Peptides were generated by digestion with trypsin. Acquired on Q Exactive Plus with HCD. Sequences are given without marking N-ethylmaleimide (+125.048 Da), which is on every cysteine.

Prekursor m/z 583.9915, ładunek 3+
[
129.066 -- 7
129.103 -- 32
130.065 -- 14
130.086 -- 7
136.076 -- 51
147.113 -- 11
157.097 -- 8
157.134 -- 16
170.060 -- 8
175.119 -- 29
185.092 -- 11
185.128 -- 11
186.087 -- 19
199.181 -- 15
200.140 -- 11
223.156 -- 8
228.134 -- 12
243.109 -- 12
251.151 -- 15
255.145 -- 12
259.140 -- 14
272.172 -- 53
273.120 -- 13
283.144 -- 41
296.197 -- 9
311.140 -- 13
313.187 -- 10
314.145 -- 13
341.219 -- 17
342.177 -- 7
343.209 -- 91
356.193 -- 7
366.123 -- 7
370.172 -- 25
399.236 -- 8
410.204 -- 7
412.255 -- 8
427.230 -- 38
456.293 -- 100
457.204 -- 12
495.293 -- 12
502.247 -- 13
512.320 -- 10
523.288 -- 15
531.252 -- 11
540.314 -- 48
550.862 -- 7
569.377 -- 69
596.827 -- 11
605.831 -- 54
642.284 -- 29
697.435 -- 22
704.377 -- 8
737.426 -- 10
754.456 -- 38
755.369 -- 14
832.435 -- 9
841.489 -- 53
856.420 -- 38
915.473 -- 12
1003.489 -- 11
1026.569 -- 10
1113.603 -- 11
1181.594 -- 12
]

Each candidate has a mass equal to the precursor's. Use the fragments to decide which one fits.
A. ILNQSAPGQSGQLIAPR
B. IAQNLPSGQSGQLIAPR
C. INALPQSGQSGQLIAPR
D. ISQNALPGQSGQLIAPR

B. Matched b and y fragment ions: 11 for A, 16 for B, 13 for C and 10 for D.

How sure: firm, 99%
Fragment assignments:
157.097,int PS-CO
157.134,a(2)+
175.119,y(1)+
185.092,int PS
185.128,b(2)+
186.087,int GQ
200.140,int NL-CO
228.134,int NL
243.109,int QN
255.145,y(2)-NH3+
272.172,y(2)+
273.120,int SGQ
313.187,b(3)+
314.145,int AQN
343.209,y(3)+
356.193,int QNL
370.172,int PSGQ
399.236,a(4)+
410.204,b(4)-NH3+
412.255,int GQLI
427.230,b(4)+
456.293,y(4)+
457.204,int PSGQS
512.320,a(5)+
523.288,b(5)-NH3+
540.314,b(5)+
569.377,y(5)+
596.827,y(12)-H2O++
605.831,y(12)++
697.435,y(6)+
737.426,y(7)-NH3+
754.456,y(7)+
841.489,y(8)+
1026.569,y(10)+
1113.603,y(11)+
1181.594,b(12)+